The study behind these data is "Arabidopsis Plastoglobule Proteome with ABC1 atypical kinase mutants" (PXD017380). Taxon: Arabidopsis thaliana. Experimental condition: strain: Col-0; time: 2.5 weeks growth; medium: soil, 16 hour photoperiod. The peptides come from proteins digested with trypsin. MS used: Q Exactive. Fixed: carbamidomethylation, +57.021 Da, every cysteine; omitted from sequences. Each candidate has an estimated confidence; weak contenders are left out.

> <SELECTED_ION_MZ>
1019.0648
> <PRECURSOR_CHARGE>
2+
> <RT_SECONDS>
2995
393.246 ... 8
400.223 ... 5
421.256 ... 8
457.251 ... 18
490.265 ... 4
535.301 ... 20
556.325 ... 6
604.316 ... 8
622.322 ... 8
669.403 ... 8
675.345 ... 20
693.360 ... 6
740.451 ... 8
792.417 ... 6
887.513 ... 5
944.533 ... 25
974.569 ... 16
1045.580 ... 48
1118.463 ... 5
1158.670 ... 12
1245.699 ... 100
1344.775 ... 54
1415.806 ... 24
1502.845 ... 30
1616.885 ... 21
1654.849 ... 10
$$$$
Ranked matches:
1) (pyro)-QPIVNSAVSLTGFALVGGPAR (confidence 99%)
Calculated monoisotopic mass: 2036.1055 Da
Precursor error: +4.7 ppm
Intensity explained: 84%
Cleavages seen: 13 of 20
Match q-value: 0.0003
Precursor neutral mass: 2036.115 Da
Assignments: 457.251 y5 | 556.325 y6 | 604.316 b6-H2O | 622.322 b6 | 669.403 y7 | 675.345 b7-H2O | 693.360 b7 | 740.451 y8 | 792.417 b8 | 887.513 y9 | 944.533 y10 | 1045.580 y11 | 1158.670 y12 | 1245.699 y13 | 1344.775 y14 | 1415.806 y15 | 1502.845 y16 | 1616.885 y17